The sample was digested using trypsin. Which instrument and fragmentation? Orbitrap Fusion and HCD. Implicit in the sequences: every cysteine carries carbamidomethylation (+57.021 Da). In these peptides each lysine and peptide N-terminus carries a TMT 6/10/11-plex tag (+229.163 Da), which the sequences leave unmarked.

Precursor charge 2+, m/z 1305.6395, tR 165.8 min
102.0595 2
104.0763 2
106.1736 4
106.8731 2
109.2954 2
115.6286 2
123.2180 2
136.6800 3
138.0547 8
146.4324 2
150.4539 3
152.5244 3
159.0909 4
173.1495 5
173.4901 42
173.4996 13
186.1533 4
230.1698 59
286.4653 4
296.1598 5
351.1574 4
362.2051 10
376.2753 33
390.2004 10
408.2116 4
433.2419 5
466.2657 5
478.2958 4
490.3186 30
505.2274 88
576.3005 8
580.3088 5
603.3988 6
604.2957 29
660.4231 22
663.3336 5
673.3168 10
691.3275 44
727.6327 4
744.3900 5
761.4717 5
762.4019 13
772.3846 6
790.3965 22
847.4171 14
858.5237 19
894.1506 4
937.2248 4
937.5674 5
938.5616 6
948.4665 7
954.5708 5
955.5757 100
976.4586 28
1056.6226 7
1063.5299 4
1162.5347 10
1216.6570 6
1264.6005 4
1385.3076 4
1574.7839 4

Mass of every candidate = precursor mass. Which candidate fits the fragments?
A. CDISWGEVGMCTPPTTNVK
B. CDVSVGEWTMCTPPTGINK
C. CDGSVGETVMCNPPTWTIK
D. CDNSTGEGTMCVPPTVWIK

CDVSVGEWTMCTPPTGINK, choice B.

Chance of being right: 99%
Explained peaks:
| m/z | ion |
|---|---|
| 159.0909 | Imm-W |
| 230.1698 | tag ion |
| 296.1598 | int TPP |
| 362.2051 | a1 |
| 376.2753 | y1 |
| 390.2004 | b1 |
| 466.2657 | int PPTGI |
| 490.3186 | y2 |
| 505.2274 | b2 |
| 576.3005 | a3 |
| 580.3088 | int PPTGIN |
| 603.3988 | y3 |
| 604.2957 | b3 |
| 660.4231 | y4 |
| 663.3336 | a4 |
| 673.3168 | b4-H2O |
| 691.3275 | b4 |
| 761.4717 | y5 |
| 762.4019 | a5 |
| 772.3846 | b5-H2O |
| 790.3965 | b5 |
| 847.4171 | b6 |
| 858.5237 | y6 |
| 937.5674 | y7-H2O |
| 948.4665 | a7 |
| 955.5757 | y7 |
| 976.4586 | b7 |
| 1056.6226 | y8 |
| 1162.5347 | b8 |
| 1216.6570 | y9 |